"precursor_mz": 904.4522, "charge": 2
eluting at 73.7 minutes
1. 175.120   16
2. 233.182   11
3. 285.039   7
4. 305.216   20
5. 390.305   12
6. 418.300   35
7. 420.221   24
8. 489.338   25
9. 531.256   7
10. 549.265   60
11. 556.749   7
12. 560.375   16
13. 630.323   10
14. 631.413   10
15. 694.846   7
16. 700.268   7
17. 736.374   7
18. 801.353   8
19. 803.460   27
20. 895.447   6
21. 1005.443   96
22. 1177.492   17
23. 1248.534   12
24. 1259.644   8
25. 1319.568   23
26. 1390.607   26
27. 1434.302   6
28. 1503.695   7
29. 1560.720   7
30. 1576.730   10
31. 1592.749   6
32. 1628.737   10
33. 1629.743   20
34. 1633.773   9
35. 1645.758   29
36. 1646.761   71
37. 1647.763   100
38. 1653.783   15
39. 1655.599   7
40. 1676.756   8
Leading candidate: [+304.2071]-LAAAGDFGHDEASSR (99%)
PTMs: a TMTpro tag on the N-terminus | Formula: C70[13C]7H119N21[15N]2O27 | Calculated mass: 1806.8821 Da | Mass error: +4.3 ppm | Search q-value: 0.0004 | Precursor neutral mass: 1806.890 Da
Fragment ions:
1. 175.120   16 y1
2. 233.182   11 n/a
3. 285.039   7 n/a
4. 305.216   20 whole tag
5. 390.305   12 a1
6. 418.300   35 b1
7. 420.221   24 y4
8. 489.338   25 b2
9. 531.256   7 y5-H2O
10. 549.265   60 y5
11. 556.749   7 n/a
12. 560.375   16 b3
13. 630.323   10 b10++
14. 631.413   10 b4
15. 694.846   7 b11++
16. 700.268   7 n/a
17. 736.374   7 n/a
18. 801.353   8 y7
19. 803.460   27 b6
20. 895.447   6 prec-H2O++
21. 1005.443   96 y9
22. 1177.492   17 y11
23. 1248.534   12 y12
24. 1259.644   8 b10
25. 1319.568   23 y13
26. 1390.607   26 y14
27. 1434.302   6 n/a
28. 1503.695   7 n/a
29. 1560.720   7 n/a
30. 1576.730   10 n/a
31. 1592.749   6 n/a
32. 1628.737   10 n/a
33. 1629.743   20 n/a
34. 1633.773   9 b14
35. 1645.758   29 n/a
36. 1646.761   71 n/a
37. 1647.763   100 n/a
38. 1653.783   15 n/a
39. 1655.599   7 n/a
40. 1676.756   8 n/a

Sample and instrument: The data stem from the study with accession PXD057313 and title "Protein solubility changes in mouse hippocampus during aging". Source species: Mus musculus. Digestion protease: trypsin. Instrument and fragmentation method: Orbitrap Exploris 480, HCD.